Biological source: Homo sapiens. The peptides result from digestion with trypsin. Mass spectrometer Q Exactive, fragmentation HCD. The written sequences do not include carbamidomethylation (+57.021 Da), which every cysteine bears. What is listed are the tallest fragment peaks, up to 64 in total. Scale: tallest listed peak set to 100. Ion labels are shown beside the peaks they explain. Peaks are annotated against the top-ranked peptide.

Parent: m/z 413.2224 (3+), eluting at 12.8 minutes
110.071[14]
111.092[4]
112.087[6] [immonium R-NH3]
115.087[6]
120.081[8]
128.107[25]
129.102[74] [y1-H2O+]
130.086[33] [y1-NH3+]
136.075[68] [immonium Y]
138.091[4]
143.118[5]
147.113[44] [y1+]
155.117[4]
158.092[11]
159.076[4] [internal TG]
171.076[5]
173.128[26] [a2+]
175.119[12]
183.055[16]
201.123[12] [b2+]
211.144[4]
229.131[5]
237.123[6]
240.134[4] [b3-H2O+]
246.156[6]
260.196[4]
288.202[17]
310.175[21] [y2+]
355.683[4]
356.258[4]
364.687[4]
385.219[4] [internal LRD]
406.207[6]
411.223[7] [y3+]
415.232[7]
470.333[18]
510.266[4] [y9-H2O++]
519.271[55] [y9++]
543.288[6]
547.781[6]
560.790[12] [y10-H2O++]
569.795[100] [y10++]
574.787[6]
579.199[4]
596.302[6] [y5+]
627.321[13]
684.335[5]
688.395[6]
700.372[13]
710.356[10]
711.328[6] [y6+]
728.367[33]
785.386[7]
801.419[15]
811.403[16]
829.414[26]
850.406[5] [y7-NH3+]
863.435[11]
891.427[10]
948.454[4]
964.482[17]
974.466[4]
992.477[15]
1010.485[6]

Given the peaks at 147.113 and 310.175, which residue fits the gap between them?
Delta = 163.062; match: tyrosine (Y) (residue mass 163.063).

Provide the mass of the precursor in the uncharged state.
1236.645 Da; that is (m/z − 1.00728) times 3.

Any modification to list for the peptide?
No, there is none to report.

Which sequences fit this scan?
VTGLRDGQTYK
Match probability: 0.99
Also possible: none close

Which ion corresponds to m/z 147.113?
The peak at m/z 147.113 comes from y1+, that is, the last residue (K), charge 1+.

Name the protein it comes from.
Titin (TTN, Q8WZ42), residues 18103 to 18113.

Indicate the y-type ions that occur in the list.
y1, y2, y3, y5, y6, y9 and y10.

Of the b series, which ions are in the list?
b2.